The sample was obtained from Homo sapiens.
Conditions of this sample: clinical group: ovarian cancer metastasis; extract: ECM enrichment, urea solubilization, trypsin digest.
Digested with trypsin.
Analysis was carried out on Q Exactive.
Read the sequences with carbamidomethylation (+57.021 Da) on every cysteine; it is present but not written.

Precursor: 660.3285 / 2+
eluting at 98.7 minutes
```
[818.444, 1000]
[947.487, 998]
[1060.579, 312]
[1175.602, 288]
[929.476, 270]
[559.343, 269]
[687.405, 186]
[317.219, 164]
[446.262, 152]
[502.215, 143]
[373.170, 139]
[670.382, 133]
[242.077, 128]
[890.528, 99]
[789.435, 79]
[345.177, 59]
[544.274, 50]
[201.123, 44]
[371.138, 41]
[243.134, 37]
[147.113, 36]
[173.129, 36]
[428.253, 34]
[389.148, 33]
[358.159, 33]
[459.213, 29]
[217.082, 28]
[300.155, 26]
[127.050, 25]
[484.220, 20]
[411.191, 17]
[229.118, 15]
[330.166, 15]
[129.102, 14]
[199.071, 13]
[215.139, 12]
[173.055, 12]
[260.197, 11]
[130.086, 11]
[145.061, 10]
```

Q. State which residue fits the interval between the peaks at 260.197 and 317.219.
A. The step is 57.022; glycine (G) has residue mass 57.021 and matches it.

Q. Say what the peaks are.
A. 147.113 y1 +K, 260.197 y2 +L, 317.219 y3 +G, 446.262 y4 +E, 559.343 y5 +I, 687.405 y6 +Q, 818.444 y7 +M, 947.487 y8 +E, 1060.579 y9 +L, 1175.602 y10 +D, 145.061 b1 +[Carbamyl]-T, 373.170 b3 +DL, 502.215 b4 +E, 129.102 y1-H2O, 130.086 y1-NH3, 428.253 y4-H2O, 670.382 y6-NH3, 929.476 y8-H2O, 242.077 b2-H2O, 345.177 a3, 201.123 internal-DL-CO, 215.139 internal-LE-CO, 229.118 internal-DL, 243.134 internal-LE, 300.155 internal-IEG, 358.159 internal-DLE, 371.138 internal-EMQ-H2O, 389.148 internal-EMQ

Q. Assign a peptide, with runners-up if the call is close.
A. {"[Carbamyl]-TDLEMQIEGLK": "high, 90%"}

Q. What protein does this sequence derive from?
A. Keratin, type I cytoskeletal 16 (KRT16, P08779), residues 235 to 245; number of other genes with the same peptide: 1.

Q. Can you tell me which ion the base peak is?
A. The ion y7 accounts for m/z 818.444: the last 7 residues (MQIEGLK), charge 1+.